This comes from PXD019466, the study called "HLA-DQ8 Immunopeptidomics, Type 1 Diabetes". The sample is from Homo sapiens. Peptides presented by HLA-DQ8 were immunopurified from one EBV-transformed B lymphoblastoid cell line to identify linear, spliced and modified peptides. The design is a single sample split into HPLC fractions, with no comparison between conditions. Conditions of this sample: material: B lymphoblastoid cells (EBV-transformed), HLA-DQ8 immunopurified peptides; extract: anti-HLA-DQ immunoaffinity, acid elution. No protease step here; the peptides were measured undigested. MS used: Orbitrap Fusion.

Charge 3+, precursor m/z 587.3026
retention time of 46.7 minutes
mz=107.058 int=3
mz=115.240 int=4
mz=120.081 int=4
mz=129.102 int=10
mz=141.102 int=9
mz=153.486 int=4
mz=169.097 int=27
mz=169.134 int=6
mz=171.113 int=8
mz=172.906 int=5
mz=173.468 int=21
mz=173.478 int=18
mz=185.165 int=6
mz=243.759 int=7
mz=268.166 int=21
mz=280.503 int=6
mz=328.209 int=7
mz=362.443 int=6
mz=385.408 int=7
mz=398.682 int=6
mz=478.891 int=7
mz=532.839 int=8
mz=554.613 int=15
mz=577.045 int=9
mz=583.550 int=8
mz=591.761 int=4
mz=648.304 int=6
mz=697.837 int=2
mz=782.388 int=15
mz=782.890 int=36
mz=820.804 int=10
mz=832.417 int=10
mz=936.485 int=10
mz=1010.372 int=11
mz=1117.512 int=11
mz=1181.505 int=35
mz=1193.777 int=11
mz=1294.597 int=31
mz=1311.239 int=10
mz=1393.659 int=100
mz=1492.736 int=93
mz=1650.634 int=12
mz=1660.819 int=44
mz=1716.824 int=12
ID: VPAVVIDM(+15.99)SGLREKDD [90%]
Chemical formula: C74H126N20O27S
Calculated monoisotopic mass: 1758.8822 Da
Precursor error: +2.1 ppm
Share of listed intensity explained: 59%
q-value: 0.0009
From protein: Plastin-2 (LCP1, P13796)
Residues: 315-330
Observed mass: 1758.886 Da
Order taken from the database: D7-S9, G10-D16
Peak labels:
141.102,internal PA-CO
169.097,internal PA
169.134,a2
171.113,internal AV
268.166,b3
782.388,y14²⁺
832.417,y7
1117.512,y10-CH4SO
1181.505,y10
1294.597,y11
1393.659,y12
1492.736,y13
1660.819,y15